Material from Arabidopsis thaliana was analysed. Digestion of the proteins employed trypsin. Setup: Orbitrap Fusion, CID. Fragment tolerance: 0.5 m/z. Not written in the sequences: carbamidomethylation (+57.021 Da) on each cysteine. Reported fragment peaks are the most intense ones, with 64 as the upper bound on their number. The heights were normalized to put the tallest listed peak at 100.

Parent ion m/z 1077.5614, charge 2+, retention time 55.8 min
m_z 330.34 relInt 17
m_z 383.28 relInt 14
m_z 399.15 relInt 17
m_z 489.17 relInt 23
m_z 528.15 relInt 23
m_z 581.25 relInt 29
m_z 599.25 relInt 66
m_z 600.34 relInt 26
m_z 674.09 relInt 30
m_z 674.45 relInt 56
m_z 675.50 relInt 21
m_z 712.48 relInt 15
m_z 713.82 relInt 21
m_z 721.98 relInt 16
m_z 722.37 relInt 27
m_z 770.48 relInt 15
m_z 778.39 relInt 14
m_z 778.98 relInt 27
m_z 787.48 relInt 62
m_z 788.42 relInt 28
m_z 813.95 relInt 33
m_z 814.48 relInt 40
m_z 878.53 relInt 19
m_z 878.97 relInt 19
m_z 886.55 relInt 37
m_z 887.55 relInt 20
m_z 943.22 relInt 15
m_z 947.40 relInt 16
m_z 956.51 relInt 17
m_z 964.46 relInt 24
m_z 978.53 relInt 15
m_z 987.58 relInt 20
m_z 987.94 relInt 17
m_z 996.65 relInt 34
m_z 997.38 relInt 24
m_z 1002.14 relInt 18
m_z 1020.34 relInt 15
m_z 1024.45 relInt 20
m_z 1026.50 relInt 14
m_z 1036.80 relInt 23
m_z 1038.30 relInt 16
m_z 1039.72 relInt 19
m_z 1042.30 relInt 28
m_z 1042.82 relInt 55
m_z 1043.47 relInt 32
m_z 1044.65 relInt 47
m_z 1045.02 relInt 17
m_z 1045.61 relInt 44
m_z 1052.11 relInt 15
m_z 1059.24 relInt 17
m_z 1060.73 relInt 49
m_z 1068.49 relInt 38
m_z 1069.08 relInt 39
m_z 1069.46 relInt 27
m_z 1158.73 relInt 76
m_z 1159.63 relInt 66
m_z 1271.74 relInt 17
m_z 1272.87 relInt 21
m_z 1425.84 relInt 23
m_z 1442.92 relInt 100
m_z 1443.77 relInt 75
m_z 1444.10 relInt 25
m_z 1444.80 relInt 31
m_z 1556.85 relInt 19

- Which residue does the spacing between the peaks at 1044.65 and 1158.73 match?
  A gap of 114.08 fits asparagine (N), residue mass 114.04.

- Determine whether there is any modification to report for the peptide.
  Yes, this peptide carries cyclisation to pyroglutamate on the N-terminus.

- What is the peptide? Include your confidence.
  {"(-17.03)-QSAEEAIGNLNGTVIGKNTVR": "99%"}

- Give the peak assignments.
  399.15: b4, 489.17: y4, 528.15: b5, 581.25: b6-H2O, 599.25: b6, 674.45: y6, 675.50: y6+i, 712.48: b7, 721.98: y14(2+), 770.48: y7-NH3, 778.39: y15(2+), 787.48: y7, 788.42: y7+i, 813.95: y16(2+), 878.97: y17(2+), 886.55: y8, 887.55: y8+i, 943.22: y18(2+), 978.53: b10-H2O or y19(2+), 987.58: y9, 1044.65: y10, 1068.49: precursor-H2O(2+), 1158.73: y11, 1159.63: y11+i, 1271.74: y12, 1425.84: y14-NH3, 1442.92: y14, 1443.77: y14+i

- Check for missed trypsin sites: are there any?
  Cleavage was missed after K17, for a total of 1.

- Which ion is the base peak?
  m/z: 1442.92 | Ion: y14 | Description: the last 14 residues (GNLNGTVIGKNTVR), charge 1+

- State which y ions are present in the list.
  y4, y6, y7, y8, y9, y10, y11, y12, y14, y15, y16, y17 and y18.